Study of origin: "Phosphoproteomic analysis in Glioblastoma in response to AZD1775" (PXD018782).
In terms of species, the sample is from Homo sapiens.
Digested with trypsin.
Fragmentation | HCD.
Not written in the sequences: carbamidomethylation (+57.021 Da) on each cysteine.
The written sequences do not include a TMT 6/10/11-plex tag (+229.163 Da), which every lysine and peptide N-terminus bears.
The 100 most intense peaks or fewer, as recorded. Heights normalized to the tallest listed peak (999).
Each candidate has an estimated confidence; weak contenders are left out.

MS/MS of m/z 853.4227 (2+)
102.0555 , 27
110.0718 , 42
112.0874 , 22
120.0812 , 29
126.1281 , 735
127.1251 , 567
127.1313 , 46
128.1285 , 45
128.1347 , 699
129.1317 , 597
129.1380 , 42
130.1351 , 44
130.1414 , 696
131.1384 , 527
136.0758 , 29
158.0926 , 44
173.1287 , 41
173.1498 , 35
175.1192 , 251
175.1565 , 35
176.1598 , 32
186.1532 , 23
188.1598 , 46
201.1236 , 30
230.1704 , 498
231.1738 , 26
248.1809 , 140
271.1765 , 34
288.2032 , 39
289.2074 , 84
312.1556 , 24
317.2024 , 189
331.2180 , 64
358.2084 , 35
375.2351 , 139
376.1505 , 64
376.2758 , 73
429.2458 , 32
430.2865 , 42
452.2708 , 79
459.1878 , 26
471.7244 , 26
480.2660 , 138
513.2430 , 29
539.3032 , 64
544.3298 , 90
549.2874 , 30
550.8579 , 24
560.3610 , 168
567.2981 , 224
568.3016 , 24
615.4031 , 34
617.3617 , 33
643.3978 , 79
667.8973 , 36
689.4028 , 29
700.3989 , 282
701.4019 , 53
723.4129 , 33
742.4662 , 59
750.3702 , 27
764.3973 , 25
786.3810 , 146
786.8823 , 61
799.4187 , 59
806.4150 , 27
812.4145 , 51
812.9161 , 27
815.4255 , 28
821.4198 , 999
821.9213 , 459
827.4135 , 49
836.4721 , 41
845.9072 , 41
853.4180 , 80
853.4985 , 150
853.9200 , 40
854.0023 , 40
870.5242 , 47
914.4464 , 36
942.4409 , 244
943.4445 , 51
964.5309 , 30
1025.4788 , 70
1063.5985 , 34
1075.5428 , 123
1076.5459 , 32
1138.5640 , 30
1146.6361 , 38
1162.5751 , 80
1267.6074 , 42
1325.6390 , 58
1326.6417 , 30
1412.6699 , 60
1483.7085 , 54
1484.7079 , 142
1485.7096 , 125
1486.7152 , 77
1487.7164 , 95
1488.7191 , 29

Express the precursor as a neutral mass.
The calculation (m/z − 1.00728) × 2 returns 1704.831 Da.

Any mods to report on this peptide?
Yes, it bears oxidation on M7.

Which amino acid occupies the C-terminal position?
Arginine (R)

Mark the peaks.
  175.1192 y1 +R
  288.2032 y2 +I
  375.2351 y3 +S
  617.3617 y5 +LE
  764.3973 y6 +M(+15.99)
  317.2024 b1 +S
  480.2660 b2 +Y
  567.2981 b3 +S
  827.4135 b5 +PY
  942.4409 b6 +D
  158.0926 y1-NH3
  271.1765 y2-NH3
  358.2084 y3-NH3
  700.3989 y6-CH4SO
  815.4255 y7-CH4SO
  1075.5428 y9-CH4SO
  1162.5751 y10-CH4SO
  1325.6390 y11-CH4SO
  549.2874 b3-H2O
  1025.4788 b7-CH4SO
  1138.5640 b8-CH4SO
  1267.6074 b9-CH4SO
  289.2074 a1
  452.2708 a2
  539.3032 a3
  799.4187 a5
  914.4464 a6
  821.4198 parent-CH4SO^2+
  853.4180 parent^2+
  376.1505 int(PYD)
  102.0555 imm. E
  112.0874 imm. R-NH3
  136.0758 imm. Y
  230.1704 whole tag
  126.1281 reporter ion
  127.1251 reporter ion
  127.1313 reporter ion
  128.1285 reporter ion
  128.1347 reporter ion
  129.1317 reporter ion
  129.1380 reporter ion
  130.1351 reporter ion
  130.1414 reporter ion
  131.1384 reporter ion
  231.1738 whole tag iso1
  568.3016 b3 iso1
  701.4019 y6-CH4SO iso1
  821.9213 parent-CH4SO^2+ iso1
  853.9200 parent^2+ iso1
  943.4445 b6 iso1
  1076.5459 y9-CH4SO iso1
  1326.6417 y11-CH4SO iso1

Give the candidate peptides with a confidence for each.
SYSPYDM(+15.99)LESIR
Estimated probability: 99%

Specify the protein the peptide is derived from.
Annexin A2 (ANXA2, P07355), residues 234 to 245 (shared; other genes: 1).